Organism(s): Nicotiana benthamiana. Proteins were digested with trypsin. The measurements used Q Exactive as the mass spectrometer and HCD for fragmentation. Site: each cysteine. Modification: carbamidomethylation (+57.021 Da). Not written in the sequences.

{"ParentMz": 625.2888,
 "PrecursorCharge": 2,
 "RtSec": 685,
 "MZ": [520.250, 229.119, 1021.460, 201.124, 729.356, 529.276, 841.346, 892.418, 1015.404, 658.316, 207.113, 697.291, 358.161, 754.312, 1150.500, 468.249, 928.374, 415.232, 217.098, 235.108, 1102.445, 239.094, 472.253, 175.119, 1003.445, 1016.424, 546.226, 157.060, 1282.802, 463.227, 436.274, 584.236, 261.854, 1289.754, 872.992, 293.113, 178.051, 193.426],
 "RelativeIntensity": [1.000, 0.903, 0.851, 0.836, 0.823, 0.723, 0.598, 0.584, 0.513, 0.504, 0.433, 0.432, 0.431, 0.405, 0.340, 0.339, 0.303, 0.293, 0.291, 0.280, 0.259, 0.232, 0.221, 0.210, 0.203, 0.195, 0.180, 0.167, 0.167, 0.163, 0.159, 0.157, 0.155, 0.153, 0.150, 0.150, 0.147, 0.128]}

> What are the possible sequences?
VEEYAEGGPNGK, 99%

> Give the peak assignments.
201.124: a2; 207.113: internal YA-CO; 229.119: b2; 235.108: internal YA; 293.113: internal EY; 358.161: b3; 415.232: y4; 472.253: y5; 529.276: y6; 658.316: y7; 729.356: y8; 892.418: y9; 1003.445: y10-H2O; 1021.460: y10; 1150.500: y11

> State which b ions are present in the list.
b2 and b3.

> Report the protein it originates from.
ADP-ribosylation factor GTPase-activating protein AGD6 (LOC107761508, A0A1S3X678, Nicotiana tabacum), residues 336 to 347.

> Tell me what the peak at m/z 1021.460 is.
It is y10 at m/z 1021.460: the last 10 residues (EYAEGGPNGK), charge 1+.

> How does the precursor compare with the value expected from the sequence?
The mass error is +0.6 ppm, as the calculated m/z is 625.2884.